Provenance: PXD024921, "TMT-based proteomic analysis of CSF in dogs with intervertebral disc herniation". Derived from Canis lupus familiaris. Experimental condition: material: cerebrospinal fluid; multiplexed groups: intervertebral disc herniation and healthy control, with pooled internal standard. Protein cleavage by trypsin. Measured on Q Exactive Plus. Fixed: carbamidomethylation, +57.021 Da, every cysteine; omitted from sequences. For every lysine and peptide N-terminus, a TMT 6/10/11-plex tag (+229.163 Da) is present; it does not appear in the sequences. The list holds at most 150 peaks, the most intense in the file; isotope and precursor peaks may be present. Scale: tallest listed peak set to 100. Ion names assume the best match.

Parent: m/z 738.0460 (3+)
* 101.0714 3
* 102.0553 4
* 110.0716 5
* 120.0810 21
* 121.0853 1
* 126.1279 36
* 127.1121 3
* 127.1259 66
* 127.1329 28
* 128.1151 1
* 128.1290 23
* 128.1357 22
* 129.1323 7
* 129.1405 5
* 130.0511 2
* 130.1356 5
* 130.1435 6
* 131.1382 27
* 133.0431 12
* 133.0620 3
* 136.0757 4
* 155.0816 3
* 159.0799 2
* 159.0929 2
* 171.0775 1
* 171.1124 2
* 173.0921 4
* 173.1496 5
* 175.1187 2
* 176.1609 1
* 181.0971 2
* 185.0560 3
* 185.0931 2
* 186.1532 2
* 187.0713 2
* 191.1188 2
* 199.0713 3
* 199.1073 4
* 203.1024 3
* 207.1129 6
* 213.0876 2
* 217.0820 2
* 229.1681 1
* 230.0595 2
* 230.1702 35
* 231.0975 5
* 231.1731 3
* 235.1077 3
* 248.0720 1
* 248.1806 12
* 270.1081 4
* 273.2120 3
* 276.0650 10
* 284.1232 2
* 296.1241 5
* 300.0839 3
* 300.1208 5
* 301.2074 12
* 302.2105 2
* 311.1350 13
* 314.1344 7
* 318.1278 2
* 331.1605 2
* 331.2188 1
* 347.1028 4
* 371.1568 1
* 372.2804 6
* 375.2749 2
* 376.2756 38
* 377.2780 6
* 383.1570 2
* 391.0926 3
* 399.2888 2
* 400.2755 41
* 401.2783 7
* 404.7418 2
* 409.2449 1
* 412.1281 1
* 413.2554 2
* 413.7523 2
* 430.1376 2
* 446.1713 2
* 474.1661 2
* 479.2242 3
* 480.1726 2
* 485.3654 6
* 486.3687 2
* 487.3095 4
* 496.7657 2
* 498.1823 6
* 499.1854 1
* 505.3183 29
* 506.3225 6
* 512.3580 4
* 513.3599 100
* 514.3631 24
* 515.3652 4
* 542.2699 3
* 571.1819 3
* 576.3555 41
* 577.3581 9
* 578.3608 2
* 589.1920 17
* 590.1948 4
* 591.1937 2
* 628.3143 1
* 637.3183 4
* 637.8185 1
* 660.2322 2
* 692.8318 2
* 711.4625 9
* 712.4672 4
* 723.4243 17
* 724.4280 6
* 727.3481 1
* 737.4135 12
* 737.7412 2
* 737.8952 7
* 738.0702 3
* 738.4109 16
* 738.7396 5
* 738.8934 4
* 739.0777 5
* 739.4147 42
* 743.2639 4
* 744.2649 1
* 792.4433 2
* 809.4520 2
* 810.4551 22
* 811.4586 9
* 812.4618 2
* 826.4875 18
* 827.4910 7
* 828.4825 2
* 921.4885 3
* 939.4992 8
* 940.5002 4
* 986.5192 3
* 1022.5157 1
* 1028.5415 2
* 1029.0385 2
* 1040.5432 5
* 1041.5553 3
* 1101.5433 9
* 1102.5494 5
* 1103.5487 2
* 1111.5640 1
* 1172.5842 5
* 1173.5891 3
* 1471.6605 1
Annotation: 102.0553 (immonium E) | 120.0810 (immonium F) | 121.0853 (immonium F iso1) | 126.1279 (reporter ion) | 127.1259 (reporter ion) | 127.1329 (reporter ion) | 128.1290 (reporter ion) | 128.1357 (reporter ion) | 129.1323 (reporter ion) | 129.1405 (reporter ion) | 130.1356 (reporter ion) | 130.1435 (reporter ion) | 131.1382 (reporter ion) | 133.0431 (immonium C(cam)) | 155.0816 (int(AT-H2O)) | 171.1124 (int(PT-CO)) | 173.0921 (int(AT)) | 181.0971 (int(PT-H2O)) | 187.0713 (int(DA)) | 199.0713 (int(TD-H2O)) | 199.1073 (int(PT)) | 203.1024 (int(TE-CO)) | 207.1129 (int(SF-CO)) | 213.0876 (int(TE-H2O)) | 217.0820 (int(TD)) | 230.1702 (whole tag) | 231.0975 (int(TE)) | 231.1731 (whole tag iso1) | 235.1077 (int(SF)) | 248.0720 (int(DC-CO)) | 273.2120 (a1+) | 276.0650 (int(DC)) | 296.1241 (int(PTD-H2O)) | 300.1208 (int(TES-H2O)) | 301.2074 (b1+) | 302.2105 (b1+ iso1) | 314.1344 (int(PTD)) | 318.1278 (int(TES)) | 347.1028 (int(CDA)) | 372.2804 (a2+) | 376.2756 (y1+) | 377.2780 (y1+ iso1) | 391.0926 (int(DCD)) | 400.2755 (b2+) | 401.2783 (b2+ iso1) | 474.1661 (int(PTDC)) | 485.3654 (a3+) | 486.3687 (a3+ iso1) | 487.3095 (y2-H2O+) | 505.3183 (y2+) | 506.3225 (y2+ iso1) | 513.3599 (b3+) | 514.3631 (b3+ iso1) | 515.3652 (b3+ iso2) | 576.3555 (y3+) | 577.3581 (y3+ iso1) | 578.3608 (y3+ iso2) | 589.1920 (int(PTDCD)) | 590.1948 (int(PTDCD) iso1) | 591.1937 (int(PTDCD) iso2) | 660.2322 (int(PTDCDA)) | 711.4625 (b5+) | 712.4672 (b5+ iso1) | 723.4243 (y4+) | 724.4280 (y4+ iso1) | 792.4433 (y5-H2O+) | 810.4551 (y5+) | 811.4586 (y5+ iso1) | 812.4618 (y5+ iso2) | 826.4875 (b6+) | 827.4910 (b6+ iso1) | 921.4885 (y6-H2O+) | 939.4992 (y6+) | 940.5002 (y6+ iso1) | 986.5192 (b7+) | 1040.5432 (y7+) | 1041.5553 (y7+ iso1) | 1101.5433 (b8+) | 1102.5494 (b8+ iso1) | 1103.5487 (b8+ iso2) | 1172.5842 (b9+) | 1173.5891 (b9+ iso1)
Candidate: AVIPTDCDATESFAEK
Reliability: 99%
Elemental formula: C90[13C]8H156N20[15N]2O33S; Theoretical neutral mass: 2211.1135 Da; Mass error: +1.2 ppm; Share of listed intensity explained: 78%; Precursor neutral mass: 2211.116 Da; Specificity: one end was not made by the enzyme; Order not shown by the fragments: P4-T5